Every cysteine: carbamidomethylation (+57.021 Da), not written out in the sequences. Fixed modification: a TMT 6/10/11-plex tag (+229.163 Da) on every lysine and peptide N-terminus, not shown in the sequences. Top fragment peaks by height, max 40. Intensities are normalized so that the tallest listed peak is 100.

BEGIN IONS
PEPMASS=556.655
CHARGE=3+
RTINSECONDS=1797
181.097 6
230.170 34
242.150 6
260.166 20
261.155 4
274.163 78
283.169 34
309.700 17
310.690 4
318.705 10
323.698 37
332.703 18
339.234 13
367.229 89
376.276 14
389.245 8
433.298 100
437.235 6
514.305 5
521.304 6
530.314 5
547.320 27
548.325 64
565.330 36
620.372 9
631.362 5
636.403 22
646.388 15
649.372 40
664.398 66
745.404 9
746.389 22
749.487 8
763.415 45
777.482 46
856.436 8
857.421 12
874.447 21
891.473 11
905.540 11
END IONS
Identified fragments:
- tag ion, 230.170
- internal LQ, 242.150
- b3-H2O^2, 274.163
- b3^2, 283.169
- b4-H2O^2, 323.698
- b4^2, 332.703
- a1, 339.234
- b1, 367.229
- y1, 376.276
- b5^2, 389.245
- y2, 433.298
- y6-H2O^2, 437.235
- y3-H2O, 530.314
- b3-H2O, 547.320
- y3, 548.325
- b3, 565.330
- y4-H2O, 631.362
- a4, 636.403
- b4-H2O, 646.388
- y4, 649.372
- b4, 664.398
- y5-H2O, 745.404
- y5-NH3, 746.389
- a5, 749.487
- y5, 763.415
- b5, 777.482
- y6-NH3, 874.447
- y6, 891.473
- b6, 905.540
Candidate: HPTVLQNTDGK (0.99)
Modified residues: only the fixed ones | Calculated mass: 1666.9408 Da | Intensity explained: 90% | Bonds covered: 9 of 10 | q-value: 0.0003 | Protein match: Inhibitor of carbonic anhydrase (Inhca, Q9DBD0) | Neutral mass: 1666.943 Da | Residues whose order the peaks leave open: P2-T3

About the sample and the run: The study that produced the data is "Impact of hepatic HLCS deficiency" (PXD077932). Species: Mus musculus. Sample conditions: run type: fraction series; material: liver; genotype: Hlcs floxed; time: 24 h fasted; tmt mix: eGFP-injected control and iCre-injected Hlcs liver knockout; fraction: 3. Enzyme used for proteolysis: trypsin. Mass spectrometer: Orbitrap Fusion Lumos. Fragmentation method: HCD.